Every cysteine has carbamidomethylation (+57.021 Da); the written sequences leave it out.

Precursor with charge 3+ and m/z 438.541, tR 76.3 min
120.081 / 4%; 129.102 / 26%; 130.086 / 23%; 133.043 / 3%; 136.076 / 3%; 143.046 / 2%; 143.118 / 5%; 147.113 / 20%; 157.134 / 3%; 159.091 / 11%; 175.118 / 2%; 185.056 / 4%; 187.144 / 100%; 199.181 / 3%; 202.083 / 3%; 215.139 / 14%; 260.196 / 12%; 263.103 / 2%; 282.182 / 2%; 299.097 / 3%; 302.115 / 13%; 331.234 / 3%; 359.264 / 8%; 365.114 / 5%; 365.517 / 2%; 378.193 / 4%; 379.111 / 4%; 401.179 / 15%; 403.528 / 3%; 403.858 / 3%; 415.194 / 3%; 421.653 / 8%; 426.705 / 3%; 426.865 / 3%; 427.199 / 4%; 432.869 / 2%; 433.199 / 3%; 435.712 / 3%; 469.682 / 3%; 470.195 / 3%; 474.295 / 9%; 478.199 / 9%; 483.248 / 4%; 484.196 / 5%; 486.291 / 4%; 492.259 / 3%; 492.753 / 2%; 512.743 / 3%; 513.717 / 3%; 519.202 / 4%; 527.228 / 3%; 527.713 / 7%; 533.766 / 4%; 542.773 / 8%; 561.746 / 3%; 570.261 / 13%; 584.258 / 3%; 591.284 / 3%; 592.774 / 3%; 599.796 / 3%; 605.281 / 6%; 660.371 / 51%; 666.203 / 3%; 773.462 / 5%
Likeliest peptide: DNTIDCIIAIK + a calcium ion in place of two protons (+37.947 Da) (site open) (fairly confident)
Observed mass: 1312.601 Da
Assignments:
120.081 / 4% (n/a); 129.102 / 26% (y1-H2O+); 130.086 / 23% (y1-NH3+); 133.043 / 3% (Imm-C(cam)); 136.076 / 3% (n/a); 143.046 / 2% (n/a); 143.118 / 5% (n/a); 147.113 / 20% (y1+); 157.134 / 3% (n/a); 159.091 / 11% (n/a); 175.118 / 2% (n/a); 185.056 / 4% (n/a); 187.144 / 100% (n/a); 199.181 / 3% (n/a); 202.083 / 3% (a2+); 215.139 / 14% (n/a); 260.196 / 12% (y2+); 263.103 / 2% (n/a); 282.182 / 2% (n/a); 299.097 / 3% (n/a); 302.115 / 13% (n/a); 331.234 / 3% (y3+); 359.264 / 8% (n/a); 365.114 / 5% (n/a); 365.517 / 2% (n/a); 378.193 / 4% (n/a); 379.111 / 4% (n/a); 401.179 / 15% (n/a); 403.528 / 3% (n/a); 403.858 / 3% (n/a); 415.194 / 3% (n/a); 421.653 / 8% (n/a); 426.705 / 3% (y7-H2O++); 426.865 / 3% (n/a); 427.199 / 4% (y7-NH3++); 432.869 / 2% (prec-NH3+++); 433.199 / 3% (n/a); 435.712 / 3% (y7++); 469.682 / 3% (n/a); 470.195 / 3% (n/a); 474.295 / 9% (n/a); 478.199 / 9% (n/a); 483.248 / 4% (y8-H2O++); 484.196 / 5% (n/a); 486.291 / 4% (n/a); 492.259 / 3% (n/a); 492.753 / 2% (n/a); 512.743 / 3% (n/a); 513.717 / 3% (n/a); 519.202 / 4% (n/a); 527.228 / 3% (n/a); 527.713 / 7% (n/a); 533.766 / 4% (y9-H2O++); 542.773 / 8% (y9++); 561.746 / 3% (n/a); 570.261 / 13% (n/a); 584.258 / 3% (n/a); 591.284 / 3% (y10-NH3++); 592.774 / 3% (n/a); 599.796 / 3% (y10++); 605.281 / 6% (n/a); 660.371 / 51% (n/a); 666.203 / 3% (n/a); 773.462 / 5% (n/a)

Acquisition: organism=Dicentrarchus labrax. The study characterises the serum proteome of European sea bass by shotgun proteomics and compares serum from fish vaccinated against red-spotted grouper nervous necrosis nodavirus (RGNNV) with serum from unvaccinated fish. Experimental condition: material: blood serum. Digestion: trypsin. Analysis was carried out on Orbitrap Exploris 480.